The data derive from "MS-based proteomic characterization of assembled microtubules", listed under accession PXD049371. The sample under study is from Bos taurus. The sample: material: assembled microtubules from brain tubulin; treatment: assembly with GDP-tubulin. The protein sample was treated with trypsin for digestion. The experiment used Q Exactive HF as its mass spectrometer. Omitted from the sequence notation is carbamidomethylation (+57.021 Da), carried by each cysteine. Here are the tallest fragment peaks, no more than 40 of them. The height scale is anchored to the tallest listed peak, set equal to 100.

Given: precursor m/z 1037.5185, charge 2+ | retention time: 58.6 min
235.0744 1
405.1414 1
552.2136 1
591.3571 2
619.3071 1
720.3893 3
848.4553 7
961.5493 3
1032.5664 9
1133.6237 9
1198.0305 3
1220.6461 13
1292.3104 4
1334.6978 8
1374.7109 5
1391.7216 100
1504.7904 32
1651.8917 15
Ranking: {"M[Oxidation]SSTFIGNSTAIQELFK[Formyl]R": "90%"}
Mods: oxidation on M1 and formylation on K17
Formula: C90H144N24O30S
Calculated mass: 2073.0201 Da
Error: +1.1 ppm
Source protein: Tubulin beta-3 chain (TUBB3, Q2T9S0)
Position in protein: 363-380
Neutral mass: 2073.022 Da
Order taken from the database: M1-S2, S3-T4, L15-R18
Matched peaks: [(235.0744, "b2"), (405.1414, "b4-18"), (552.2136, "b5-18"), (591.3571, "y4"), (619.3071, "b6-64"), (720.3893, "y5"), (848.4553, "y6"), (961.5493, "y7"), (1032.5664, "y8"), (1133.6237, "y9"), (1220.6461, "y10"), (1334.6978, "y11"), (1374.7109, "y12-17"), (1391.7216, "y12"), (1504.7904, "y13"), (1651.8917, "y14")]